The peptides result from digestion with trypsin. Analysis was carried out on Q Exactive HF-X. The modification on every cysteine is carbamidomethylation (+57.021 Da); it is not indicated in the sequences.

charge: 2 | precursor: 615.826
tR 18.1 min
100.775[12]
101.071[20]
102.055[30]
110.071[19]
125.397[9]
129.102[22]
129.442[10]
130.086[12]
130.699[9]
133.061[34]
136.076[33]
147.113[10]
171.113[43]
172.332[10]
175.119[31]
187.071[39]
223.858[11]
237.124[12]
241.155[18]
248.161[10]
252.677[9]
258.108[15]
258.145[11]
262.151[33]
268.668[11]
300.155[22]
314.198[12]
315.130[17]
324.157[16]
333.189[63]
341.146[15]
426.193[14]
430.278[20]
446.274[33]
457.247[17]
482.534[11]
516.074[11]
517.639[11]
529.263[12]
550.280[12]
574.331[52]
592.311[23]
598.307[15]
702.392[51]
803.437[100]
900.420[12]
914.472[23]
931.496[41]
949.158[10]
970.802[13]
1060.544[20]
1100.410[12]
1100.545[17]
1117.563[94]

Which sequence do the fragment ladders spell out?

The precursor at m/z 615.826 with charge 2+ has a neutral mass of 1229.637 Da.

y ions read from the C-terminal end; the starting point is water plus a proton (19.018):
y1 175.119: +156.101 = R
y2 262.151: +87.032 = S
y3 333.189: +71.038 = A
y4 446.274: +113.085 = L/I
y5 574.331: +128.057 = Q
y6 702.392: +128.061 = Q
y7 803.437: +101.045 = T
y8 931.496: +128.059 = Q
y9 1060.544: +129.048 = E
y10 1117.563: +57.019 = G
Gap from the last y ion to MH+: 113.08 = L/I

b ladder as read from the N-terminus, with a proton (1.007) as the base:
b2 171.113: +170.106 = a gap consistent with A + V, or G + L/I
b3 300.155: +129.042 = E
b5 529.263: +229.108 = a gap consistent with Q + T

The match is the peptide IGEQTQQLASR. Its calculated mass is 1229.636 Da. Telling L from I takes more than these masses.

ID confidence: 99%
Annotation: 101.071 Imm-Q; 102.055 Imm-E; 171.113 b2; 175.119 y1; 187.071 int GE; 258.108 int EQ; 262.151 y2; 300.155 b3; 315.130 int GEQ; 333.189 y3; 446.274 y4; 457.247 y8-H2O++; 529.263 b5; 550.280 y10-H2O++; 574.331 y5; 702.392 y6; 803.437 y7; 914.472 y8-NH3; 931.496 y8; 1060.544 y9; 1117.563 y10